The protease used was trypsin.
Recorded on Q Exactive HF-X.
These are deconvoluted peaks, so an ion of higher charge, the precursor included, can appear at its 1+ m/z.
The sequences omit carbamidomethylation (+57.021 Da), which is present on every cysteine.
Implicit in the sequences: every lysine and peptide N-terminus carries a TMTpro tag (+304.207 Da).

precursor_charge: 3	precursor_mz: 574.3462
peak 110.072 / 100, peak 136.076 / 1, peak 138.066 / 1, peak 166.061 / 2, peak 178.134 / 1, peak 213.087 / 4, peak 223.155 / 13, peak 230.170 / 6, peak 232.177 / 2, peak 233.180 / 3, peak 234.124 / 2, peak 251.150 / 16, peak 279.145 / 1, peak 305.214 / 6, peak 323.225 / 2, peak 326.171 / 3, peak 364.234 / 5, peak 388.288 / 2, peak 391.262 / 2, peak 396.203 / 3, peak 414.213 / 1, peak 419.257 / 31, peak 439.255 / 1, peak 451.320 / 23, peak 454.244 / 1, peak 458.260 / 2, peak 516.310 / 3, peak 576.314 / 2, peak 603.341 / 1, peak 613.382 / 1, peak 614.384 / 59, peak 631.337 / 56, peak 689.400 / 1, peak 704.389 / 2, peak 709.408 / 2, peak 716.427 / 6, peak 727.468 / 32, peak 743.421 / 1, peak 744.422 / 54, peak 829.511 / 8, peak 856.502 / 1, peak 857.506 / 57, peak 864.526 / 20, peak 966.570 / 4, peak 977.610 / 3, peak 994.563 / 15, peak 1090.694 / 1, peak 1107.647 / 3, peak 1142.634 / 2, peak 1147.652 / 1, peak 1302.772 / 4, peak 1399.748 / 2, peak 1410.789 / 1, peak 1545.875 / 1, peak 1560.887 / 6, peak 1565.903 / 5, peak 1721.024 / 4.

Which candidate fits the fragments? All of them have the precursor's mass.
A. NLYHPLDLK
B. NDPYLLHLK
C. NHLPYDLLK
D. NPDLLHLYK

It is D, NPDLLHLYK.

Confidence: 99%
Peak annotations: 110.072 [Imm-H] | 136.076 [Imm-Y] | 213.087 [internal PD] | 223.155 [internal LH-CO] | 251.150 [internal LH] | 305.214 [tag ion] | 326.171 [internal PDL] | 364.234 [y3 2+] | 391.262 [a1] | 414.213 [internal HLY] | 419.257 [b1] | 439.255 [internal PDLL] | 451.320 [y1] | 516.310 [b2] | 576.314 [internal PDLLH] | 603.341 [a3] | 614.384 [y2] | 631.337 [b3] | 689.400 [internal PDLLHL] | 716.427 [a4] | 727.468 [y3] | 744.422 [b4] | 829.511 [a5] | 857.506 [b5] | 864.526 [y4] | 966.570 [a6] | 977.610 [y5] | 994.563 [b6] | 1090.694 [y6] | 1107.647 [b7] | 1302.772 [y8] | 1721.024 [precursor]